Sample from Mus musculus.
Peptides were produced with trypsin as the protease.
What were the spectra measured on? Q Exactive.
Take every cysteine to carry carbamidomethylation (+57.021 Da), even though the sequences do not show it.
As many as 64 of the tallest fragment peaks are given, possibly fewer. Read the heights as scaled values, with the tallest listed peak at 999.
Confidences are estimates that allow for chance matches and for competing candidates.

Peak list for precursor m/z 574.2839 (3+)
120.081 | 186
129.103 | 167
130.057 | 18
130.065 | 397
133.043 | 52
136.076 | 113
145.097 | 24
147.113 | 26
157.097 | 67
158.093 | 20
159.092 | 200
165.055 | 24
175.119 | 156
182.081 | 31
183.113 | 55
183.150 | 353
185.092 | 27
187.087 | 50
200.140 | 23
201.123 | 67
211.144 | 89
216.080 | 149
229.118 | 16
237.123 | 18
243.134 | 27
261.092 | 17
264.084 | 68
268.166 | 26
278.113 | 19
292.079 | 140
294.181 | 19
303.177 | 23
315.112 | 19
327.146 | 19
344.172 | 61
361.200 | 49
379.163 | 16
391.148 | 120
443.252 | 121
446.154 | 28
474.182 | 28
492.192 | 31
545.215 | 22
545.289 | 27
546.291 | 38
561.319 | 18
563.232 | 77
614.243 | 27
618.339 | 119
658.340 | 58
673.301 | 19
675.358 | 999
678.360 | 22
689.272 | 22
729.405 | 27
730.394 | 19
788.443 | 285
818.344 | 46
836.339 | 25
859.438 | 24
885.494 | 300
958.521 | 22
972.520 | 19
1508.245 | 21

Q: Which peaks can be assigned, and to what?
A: 175.119 (y1), 361.200 (y2), 561.319 (y4), 618.339 (y5), 675.358 (y6), 788.443 (y7), 885.494 (y8), 443.252 (y8++), 972.520 (y9), 292.079 (b2), 391.148 (b3), 492.192 (b4), 563.232 (b5), 836.339 (b7), 158.093 (y1-NH3), 344.172 (y2-NH3), 658.340 (y6-NH3), 474.182 (b4-H2O), 545.215 (b5-H2O), 818.344 (b7-H2O), 133.043 (a1), 264.084 (a2), 157.097 (internal SP-CO), 183.113 (internal VT-H2O), 183.150 (internal PI-CO), 185.092 (internal SP), 201.123 (internal VT), 211.144 (internal PI), 268.166 (internal PIG), 159.092 (imm W)

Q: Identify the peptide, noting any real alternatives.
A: CMVTAWSPIGGSLWR (99%)

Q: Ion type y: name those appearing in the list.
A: y1, y2, y4, y5, y6, y7, y8 and y9.

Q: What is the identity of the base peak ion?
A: m/z: 675.358 | Ion: y6 | Description: the last 6 residues (GGSLWR), charge 1+

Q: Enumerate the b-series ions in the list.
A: b2, b3, b4, b5 and b7.

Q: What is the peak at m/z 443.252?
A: That peak, m/z 443.252, is y8++: the last 8 residues (PIGGSLWR), charge 2+.